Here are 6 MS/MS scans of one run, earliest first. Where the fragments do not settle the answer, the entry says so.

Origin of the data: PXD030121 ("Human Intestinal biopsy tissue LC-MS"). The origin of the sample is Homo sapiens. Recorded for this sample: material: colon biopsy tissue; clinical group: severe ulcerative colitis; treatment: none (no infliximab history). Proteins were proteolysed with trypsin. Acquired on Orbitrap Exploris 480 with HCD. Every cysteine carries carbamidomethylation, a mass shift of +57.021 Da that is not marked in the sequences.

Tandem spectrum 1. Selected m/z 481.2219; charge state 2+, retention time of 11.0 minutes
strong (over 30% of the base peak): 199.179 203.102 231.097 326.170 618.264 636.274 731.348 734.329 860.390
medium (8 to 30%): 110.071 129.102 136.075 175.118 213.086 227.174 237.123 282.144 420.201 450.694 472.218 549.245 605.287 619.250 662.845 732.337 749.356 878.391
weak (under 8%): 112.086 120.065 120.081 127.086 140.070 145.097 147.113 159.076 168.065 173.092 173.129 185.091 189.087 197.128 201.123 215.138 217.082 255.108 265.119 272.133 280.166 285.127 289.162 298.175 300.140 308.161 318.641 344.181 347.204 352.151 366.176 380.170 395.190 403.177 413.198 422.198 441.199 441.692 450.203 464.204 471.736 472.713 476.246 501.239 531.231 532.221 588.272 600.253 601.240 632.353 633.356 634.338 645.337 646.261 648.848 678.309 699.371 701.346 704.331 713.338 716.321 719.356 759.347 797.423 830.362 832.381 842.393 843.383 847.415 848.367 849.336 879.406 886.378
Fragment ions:
- 112.086: R-NH3 immonium
- 175.118: y1
- 203.102: a2
- 213.086: b2-H2O
- 231.097: b2
- 272.133: y2-NH3
- 289.162: y2
- 326.170: b3-H2O
- 344.181: b3
- 366.176: y6 2+
- 395.190: b4-H2O
- 403.177: y3-NH3
- 413.198: b4
- 420.201: y3
- 441.199: internal EIS(-18.01)E
- 472.218: p-H2O 2+
- 472.713: p-NH3 2+
- 531.231: y4-H2O
- 532.221: y4-NH3
- 549.245: y4
- 600.253: y5-H2O
- 601.240: y5-NH3
- 618.264: y5
- 713.338: y6-H2O
- 731.348: y6
- 860.390: y7
Top candidate: TEIS(-18.01)EMNR
ID confidence: likely
Other possibilities: none
Measured neutral mass: 960.429 Da

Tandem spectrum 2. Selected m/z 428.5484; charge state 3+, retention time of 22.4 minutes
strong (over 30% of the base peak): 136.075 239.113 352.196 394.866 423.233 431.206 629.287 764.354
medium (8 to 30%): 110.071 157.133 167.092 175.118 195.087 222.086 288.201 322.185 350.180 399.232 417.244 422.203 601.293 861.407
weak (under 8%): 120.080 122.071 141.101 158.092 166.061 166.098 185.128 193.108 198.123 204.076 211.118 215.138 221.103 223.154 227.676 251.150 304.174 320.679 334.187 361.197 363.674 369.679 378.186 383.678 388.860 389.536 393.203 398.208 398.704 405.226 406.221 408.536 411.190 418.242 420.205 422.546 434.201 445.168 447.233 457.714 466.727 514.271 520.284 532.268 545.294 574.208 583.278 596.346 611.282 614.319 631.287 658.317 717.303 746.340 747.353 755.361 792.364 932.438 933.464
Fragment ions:
- 110.071: H immonium
- 136.075: Y immonium
- 157.133: internal LA-CO
- 158.092: y1-NH3
- 175.118: y1
- 185.128: internal LA
- 211.118: a2
- 221.103: b2-H2O
- 223.154: internal HL-CO
- 239.113: b2
- 251.150: internal HL
- 288.201: y2
- 322.185: internal HLA
- 334.187: b3-H2O
- 352.196: b3
- 394.866: y10 3+
- 399.232: y3-H2O
- 405.226: b4-H2O
- 417.244: y3
- 422.203: y7-H2O 2+
- 422.546: p-H2O 3+
- 423.233: b4
- 431.206: y7 2+
- 434.201: b8 2+
- 445.168: internal PYS(-18.01)D
- 466.727: y8 2+
- 520.284: b5
- 532.268: y4
- 574.208: internal PYS(-18.01)DE
- 583.278: y5-H2O
- 601.293: y5
- 746.340: y6-H2O
- 764.354: y6
- 861.407: y7
- 932.438: y8
Top candidate: THLAPYS(-18.01)DELR
ID confidence: likely
Other possibilities: THLAPYSD(-18.01)ELR, unlikely
Measured neutral mass: 1282.623 Da

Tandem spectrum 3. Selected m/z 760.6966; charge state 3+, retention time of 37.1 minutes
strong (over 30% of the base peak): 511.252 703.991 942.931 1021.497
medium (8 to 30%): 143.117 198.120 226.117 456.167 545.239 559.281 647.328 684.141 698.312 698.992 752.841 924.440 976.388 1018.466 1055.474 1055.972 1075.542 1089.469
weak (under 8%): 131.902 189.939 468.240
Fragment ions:
- 143.117: a2
- 226.117: internal PQ
- 511.252: y8 2+
- 559.281: y9-NH3 2+
- 703.991: y18 3+
- 924.440: y7
- 942.931: y16 2+
- 1021.497: y8
- 1055.474: y18 2+
- 1055.972: y18 2+ 13C
Top candidate: VAPQNDSFGTQ(+0.98)LPPMHQQQR
ID confidence: unlikely
Other possibilities: none
Measured neutral mass: 2279.068 Da

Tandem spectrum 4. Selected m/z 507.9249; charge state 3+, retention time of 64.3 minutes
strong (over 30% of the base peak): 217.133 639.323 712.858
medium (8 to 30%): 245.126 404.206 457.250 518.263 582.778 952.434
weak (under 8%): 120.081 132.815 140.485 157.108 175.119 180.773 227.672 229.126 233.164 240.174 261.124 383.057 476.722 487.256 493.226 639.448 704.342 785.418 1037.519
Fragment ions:
- 120.081: F immonium
- 157.108: y1-H2O
- 175.119: y1
- 217.133: a2
- 229.126: y4 2+
- 245.126: b2
- 457.250: y4
- 487.256: b4
- 493.226: internal LELD(+21.98)
- 518.263: y9 2+
- 582.778: y10 2+
- 639.323: y11 2+
- 704.342: y12-NH3 2+
- 712.858: y12 2+
- 785.418: y7
- 952.434: b8
Top candidate: PFLELDTNLPANR with a sodium ion in place of a proton (+21.982 Da); the site is not settled
ID confidence: probable
Other possibilities: none
Measured neutral mass: 1520.753 Da

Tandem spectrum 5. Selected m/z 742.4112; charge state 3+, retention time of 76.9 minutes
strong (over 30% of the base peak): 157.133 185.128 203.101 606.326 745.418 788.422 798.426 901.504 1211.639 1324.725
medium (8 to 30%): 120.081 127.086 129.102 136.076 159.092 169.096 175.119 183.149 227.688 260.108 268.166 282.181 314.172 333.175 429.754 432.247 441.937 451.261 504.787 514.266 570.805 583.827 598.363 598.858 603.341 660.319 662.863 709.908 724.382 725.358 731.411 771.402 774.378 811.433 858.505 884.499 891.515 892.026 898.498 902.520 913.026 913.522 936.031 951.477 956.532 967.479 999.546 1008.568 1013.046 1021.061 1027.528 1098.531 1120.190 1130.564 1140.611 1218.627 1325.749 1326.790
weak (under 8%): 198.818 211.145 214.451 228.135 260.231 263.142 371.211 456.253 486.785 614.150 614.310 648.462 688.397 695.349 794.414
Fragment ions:
- 120.081: F immonium
- 129.102: y1-H2O
- 157.133: a2
- 185.128: b2
- 228.135: internal LGG
- 314.172: b3
- 333.175: y3
- 432.247: y4
- 451.261: y9 2+
- 514.266: b9 2+
- 570.805: b10 2+
- 603.341: y5
- 606.326: b11 2+
- 662.863: b12 2+
- 731.411: y7
- 771.402: y8-NH3
- 788.422: y8
- 884.499: y9-NH3
- 901.504: y9
- 913.026: y17 2+
- 913.522: y17 2+ 13C
- 956.532: y18 2+
- 1021.061: y19 2+
- 1027.528: b9
- 1140.611: b10
- 1211.639: b11
- 1324.725: b12
Top candidate: ALESPERPFLAILGGAK(+43.01)VADK
ID confidence: probable
Other possibilities: none
Precursor mass error: -4.4 ppm | Share of listed intensity explained: 48% | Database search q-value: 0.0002 | Measured neutral mass: 2224.212 Da

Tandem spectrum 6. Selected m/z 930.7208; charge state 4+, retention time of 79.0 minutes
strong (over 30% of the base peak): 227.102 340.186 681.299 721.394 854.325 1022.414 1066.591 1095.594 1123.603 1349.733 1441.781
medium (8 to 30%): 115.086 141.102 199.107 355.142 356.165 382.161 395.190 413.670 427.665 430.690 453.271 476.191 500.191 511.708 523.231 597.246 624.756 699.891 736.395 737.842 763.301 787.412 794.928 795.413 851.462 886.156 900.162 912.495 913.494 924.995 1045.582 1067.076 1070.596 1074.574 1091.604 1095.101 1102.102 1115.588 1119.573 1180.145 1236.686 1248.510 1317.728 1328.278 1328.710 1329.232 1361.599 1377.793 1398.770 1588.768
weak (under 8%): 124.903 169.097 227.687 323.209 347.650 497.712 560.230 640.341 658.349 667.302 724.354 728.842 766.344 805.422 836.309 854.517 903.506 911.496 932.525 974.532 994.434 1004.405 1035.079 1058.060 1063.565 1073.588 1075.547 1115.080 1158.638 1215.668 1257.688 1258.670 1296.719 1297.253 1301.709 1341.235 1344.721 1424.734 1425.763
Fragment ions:
- 141.102: internal PA-CO
- 169.097: internal PA
- 199.107: internal PE-CO
- 227.102: internal PE
- 323.209: internal PPK
- 340.186: internal PEL
- 347.650: b6 2+
- 355.142: internal CPP
- 395.190: internal PAPE
- 427.665: b7 2+
- 453.271: internal PELL
- 476.191: b8 2+
- 500.191: b4
- 511.708: b9 2+
- 523.231: internal PPCPA
- 560.230: b10 2+
- 597.246: b5
- 624.756: b11 2+
- 681.299: b12 2+
- 721.394: y12 2+
- 728.842: b13-H2O 2+
- 736.395: y6
- 737.842: b13 2+
- 766.344: b14 2+
- 794.928: y13 2+
- 836.309: b7-H2O
- 851.462: y14 2+
- 854.325: b7
- 900.162: y24 3+
- 924.995: y15 2+
- 974.532: y16 2+
- 1004.405: b9-H2O
- 1022.414: b9
- 1058.060: y18-NH3 2+
- 1066.591: y18 2+
- 1091.604: y20-CH4SO 2+
- 1095.101: y19 2+
- 1095.594: y19 2+ 13C
- 1115.080: y20-NH3 2+
- 1115.588: y20-NH3 2+ 13C
- 1119.573: y9
- 1123.603: y20 2+
- 1180.145: y21 2+
- 1236.686: y22 2+
- 1248.510: b11
- 1317.728: y24-CH4SO 2+
- 1341.235: y24-NH3 2+
- 1344.721: y11
- 1349.733: y24 2+
- 1361.599: b12
- 1424.734: y12-NH3
- 1441.781: y12
Top candidate: THTCPPCPAPELLGGPSVFLFPPKPK(+43.01)DTLM(+15.99)ISR
ID confidence: likely
Other possibilities: THTCPPCPAPELLGGPSVFLFPPK(+43.01)PKDTLM(+15.99)ISR, unlikely
Measured neutral mass: 3718.854 Da